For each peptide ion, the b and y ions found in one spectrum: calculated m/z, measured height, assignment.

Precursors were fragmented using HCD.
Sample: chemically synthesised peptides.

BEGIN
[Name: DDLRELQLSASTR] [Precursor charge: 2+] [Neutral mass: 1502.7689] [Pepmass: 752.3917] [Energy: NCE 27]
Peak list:
m=175.119 i=20 y1
m=634.352 i=10 y6
m=637.365 i=999 y11++
m=694.878 i=140 y12++
m=762.410 i=10 y7
m=875.495 i=10 y8
m=1004.537 i=20 y9
END

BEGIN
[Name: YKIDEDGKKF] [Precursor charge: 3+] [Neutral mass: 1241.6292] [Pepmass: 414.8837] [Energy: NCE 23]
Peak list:
m=166.086 i=62 y1
m=240.152 i=406 y4++
m=292.166 i=156 b2
m=297.666 i=219 y5++
m=325.163 i=31 b5++
m=362.187 i=219 y6++
m=405.250 i=62 b3
m=419.701 i=125 y7++
m=476.243 i=999 y8++
m=479.298 i=62 y4
m=520.277 i=187 b4
m=539.282 i=62 b9++
m=540.290 i=406 y9++
m=594.325 i=156 y5
m=649.319 i=31 b5
m=723.367 i=62 y6
m=764.346 i=125 b6
m=838.394 i=62 y7
END

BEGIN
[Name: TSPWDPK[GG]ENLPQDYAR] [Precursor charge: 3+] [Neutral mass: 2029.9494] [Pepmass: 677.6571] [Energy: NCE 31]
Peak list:
m=175.119 i=30 y1
m=189.087 i=90 b2
m=246.156 i=10 y2
m=375.182 i=320 y6++
m=409.219 i=80 y3
m=431.725 i=20 y7++
m=524.246 i=70 y4
m=587.246 i=10 b5
m=652.305 i=80 y5
m=674.336 i=20 y10++
m=722.863 i=460 y11++
m=749.358 i=999 y6
m=780.376 i=60 y12++
m=862.442 i=50 y7
m=873.416 i=30 y13++
m=921.942 i=140 y14++
m=976.485 i=60 y8
m=1105.527 i=60 y9
m=1444.718 i=30 y11
m=1559.745 i=10 y12
END

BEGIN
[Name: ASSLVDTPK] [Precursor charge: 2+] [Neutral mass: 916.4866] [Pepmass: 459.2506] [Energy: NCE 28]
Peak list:
m=147.113 i=30 y1
m=159.076 i=280 b2
m=244.166 i=280 y2
m=246.108 i=40 b3
m=280.158 i=20 y5++
m=336.700 i=50 y6++
m=345.213 i=150 y3
m=359.193 i=30 b4
m=380.216 i=30 y7++
m=423.732 i=20 y8++
m=460.240 i=300 y4
m=559.309 i=999 y5
m=672.393 i=380 y6
m=759.425 i=799 y7
m=846.457 i=190 y8
END

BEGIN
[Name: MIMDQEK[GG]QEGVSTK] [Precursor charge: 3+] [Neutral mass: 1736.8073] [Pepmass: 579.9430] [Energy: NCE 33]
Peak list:
m=147.113 i=420 y1
m=245.132 i=619 b2
m=248.160 i=340 y2
m=335.193 i=999 y3
m=434.261 i=180 y4
m=491.282 i=729 y5
m=495.764 i=90 y8++
m=620.325 i=549 y6
m=624.315 i=70 y10++
m=681.828 i=290 y11++
m=747.349 i=450 y12++
m=748.384 i=669 y7
m=803.891 i=110 y13++
m=990.521 i=420 y8
m=1119.564 i=270 y9
m=1247.623 i=60 y10
m=1362.650 i=90 y11
END

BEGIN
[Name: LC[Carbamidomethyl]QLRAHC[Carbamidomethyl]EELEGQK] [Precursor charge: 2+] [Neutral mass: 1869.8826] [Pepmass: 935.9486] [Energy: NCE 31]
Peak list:
m=147.113 i=170 y1
m=274.122 i=140 b2
m=275.171 i=130 y2
m=332.193 i=999 y3
m=402.181 i=90 b3
m=461.235 i=410 y4
m=520.250 i=70 b8++
m=574.320 i=330 y5
m=584.771 i=90 b9++
m=649.292 i=809 b10++
m=671.366 i=220 b5
m=678.820 i=50 y11++
m=703.362 i=170 y6
m=705.834 i=410 b11++
m=742.403 i=120 b6
m=770.356 i=529 b12++
m=798.867 i=430 b13++
m=832.405 i=100 y7
m=862.896 i=619 b14++
m=879.462 i=500 b7
m=992.435 i=210 y8
m=1039.492 i=80 b8
m=1129.494 i=120 y9
m=1168.535 i=290 b9
m=1200.531 i=130 y10
m=1297.578 i=400 b10
m=1356.632 i=40 y11
m=1410.662 i=250 b11
m=1539.704 i=490 b12
m=1596.726 i=170 b13
m=1724.784 i=40 b14
END

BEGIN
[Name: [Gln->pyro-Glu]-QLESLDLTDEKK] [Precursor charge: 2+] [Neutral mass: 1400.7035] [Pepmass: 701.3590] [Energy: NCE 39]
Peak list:
m=147.113 i=290 y1
m=225.123 i=999 b2
m=275.208 i=749 y2
m=354.166 i=509 b3
m=367.208 i=20 y6++
m=404.250 i=330 y3
m=424.722 i=20 y7++
m=441.198 i=330 b4
m=481.264 i=20 y8++
m=519.277 i=240 y4
m=524.780 i=10 y9++
m=554.282 i=10 b5
m=620.325 i=340 y5
m=669.309 i=20 b6
m=733.409 i=270 y6
m=848.436 i=470 y7
m=961.520 i=120 y8
m=1048.552 i=130 y9
m=1177.595 i=20 y10
END

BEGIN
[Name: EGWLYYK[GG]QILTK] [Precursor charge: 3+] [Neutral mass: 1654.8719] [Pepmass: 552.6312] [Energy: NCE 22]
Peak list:
m=147.113 i=50 y1
m=248.160 i=100 y2
m=301.697 i=10 y5++
m=361.245 i=140 y3
m=373.151 i=30 b3
m=422.766 i=320 y6++
m=474.329 i=140 y4
m=486.235 i=20 b4
m=504.298 i=649 y7++
m=527.753 i=10 b7++
m=585.830 i=999 y8++
m=602.387 i=250 y5
m=642.372 i=290 y9++
m=649.298 i=20 b5
m=735.411 i=90 y10++
m=763.922 i=30 y11++
m=812.361 i=20 b6
m=844.525 i=30 y6
m=1007.588 i=10 y7
END

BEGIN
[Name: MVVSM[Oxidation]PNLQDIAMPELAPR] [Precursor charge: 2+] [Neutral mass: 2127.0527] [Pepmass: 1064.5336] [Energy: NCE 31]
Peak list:
m=175.119 i=140 y1
m=231.116 i=509 b2
m=272.172 i=360 y2
m=330.185 i=170 b3
m=343.209 i=220 y3
m=417.217 i=220 b4
m=456.293 i=200 y4
m=564.252 i=50 b5
m=585.336 i=60 y5
m=682.388 i=999 y6
m=782.911 i=140 y14++
m=813.429 i=260 y7
m=884.466 i=390 y8
m=997.550 i=210 y9
m=1112.577 i=270 y10
m=1240.635 i=250 y11
m=1353.719 i=100 y12
m=1467.762 i=60 y13
m=1564.815 i=929 y14
END

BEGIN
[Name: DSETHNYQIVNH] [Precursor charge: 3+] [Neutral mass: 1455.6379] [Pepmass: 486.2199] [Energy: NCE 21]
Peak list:
m=156.077 i=230 y1
m=185.098 i=10 y3++
m=203.066 i=380 b2
m=241.640 i=90 y4++
m=270.120 i=200 y2
m=305.669 i=60 y5++
m=332.109 i=40 b3
m=342.633 i=20 b6++
m=369.188 i=619 y3
m=387.201 i=70 y6++
m=424.164 i=190 b7++
m=482.272 i=969 y4
m=488.194 i=380 b8++
m=512.752 i=120 y8++
m=544.736 i=90 b9++
m=563.275 i=579 y9++
m=570.215 i=20 b5
m=610.331 i=170 y5
m=627.797 i=999 y10++
m=671.313 i=190 y11++
m=684.258 i=130 b6
m=847.322 i=140 b7
m=887.437 i=30 y7
m=975.380 i=180 b8
END

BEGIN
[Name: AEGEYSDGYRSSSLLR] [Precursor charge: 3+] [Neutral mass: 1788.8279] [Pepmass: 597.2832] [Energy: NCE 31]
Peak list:
m=175.119 i=40 y1
m=201.087 i=160 b2
m=258.108 i=40 b3
m=387.151 i=10 b4
m=519.788 i=210 y9++
m=577.302 i=60 y10++
m=620.818 i=190 y11++
m=662.383 i=20 y6
m=702.349 i=330 y12++
m=766.871 i=60 y13++
m=795.381 i=999 y14++
m=859.903 i=60 y15++
END

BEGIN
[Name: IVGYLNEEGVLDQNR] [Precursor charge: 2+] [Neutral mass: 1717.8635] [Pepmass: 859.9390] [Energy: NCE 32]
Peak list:
m=175.119 i=460 y1
m=213.160 i=639 b2
m=270.181 i=619 b3
m=289.162 i=210 y2
m=417.220 i=599 y3
m=433.245 i=300 b4
m=530.257 i=70 y9++
m=532.247 i=290 y4
m=645.331 i=450 y5
m=744.400 i=170 y6
m=789.414 i=60 b7
m=801.421 i=809 y7
m=803.397 i=80 y14++
m=930.464 i=549 y8
m=1059.506 i=460 y9
m=1173.549 i=999 y10
m=1286.634 i=569 y11
m=1449.697 i=100 y12
m=1506.718 i=470 y13
END